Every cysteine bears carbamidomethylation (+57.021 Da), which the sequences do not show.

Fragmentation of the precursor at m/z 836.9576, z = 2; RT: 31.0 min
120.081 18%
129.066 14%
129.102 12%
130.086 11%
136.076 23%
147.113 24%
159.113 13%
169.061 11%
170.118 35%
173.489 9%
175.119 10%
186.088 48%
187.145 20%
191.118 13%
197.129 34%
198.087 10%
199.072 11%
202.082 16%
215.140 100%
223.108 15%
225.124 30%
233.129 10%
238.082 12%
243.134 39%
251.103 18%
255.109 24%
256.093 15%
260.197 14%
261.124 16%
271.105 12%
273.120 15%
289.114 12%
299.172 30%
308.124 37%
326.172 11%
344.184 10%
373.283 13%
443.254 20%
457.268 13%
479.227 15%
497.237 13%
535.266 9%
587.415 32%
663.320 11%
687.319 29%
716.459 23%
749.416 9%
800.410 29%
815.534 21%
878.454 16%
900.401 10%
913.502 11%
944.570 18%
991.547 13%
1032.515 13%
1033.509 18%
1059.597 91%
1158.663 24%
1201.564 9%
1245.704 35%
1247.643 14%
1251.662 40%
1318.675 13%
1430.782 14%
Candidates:
* EIGQSVDEVEK(+86.04)LIK	90%
Modifications: hydroxyisobutyrylation on K11; Calculated monoisotopic mass: 1671.8931 Da; Precursor error: +4.5 ppm; Bond coverage: 11 of 13; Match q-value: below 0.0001; Protein's organism: Mus musculus
What each peak is:
- 129.102: y1-H2O
- 130.086: y1-NH3
- 147.113: y1
- 215.140: a2
- 225.124: b2-H2O
- 243.134: b2
- 255.109: GQS-H2O internal
- 260.197: y2
- 273.120: GQS internal
- 299.172: IGQ internal
- 373.283: y3
- 443.254: VEK(+86.04) internal
- 457.268: EK(+86.04)L internal
- 497.237: b5-H2O
- 587.415: y4
- 716.459: y5
- 815.534: y6
- 944.570: y7
- 1059.597: y8
- 1158.663: y9
- 1245.704: y10
- 1430.782: y12

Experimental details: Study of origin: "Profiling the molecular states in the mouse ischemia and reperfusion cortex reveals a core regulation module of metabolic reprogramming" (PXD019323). Derived from Mus musculus. Enzyme: trypsin. These are HCD spectra acquired on Q Exactive Plus.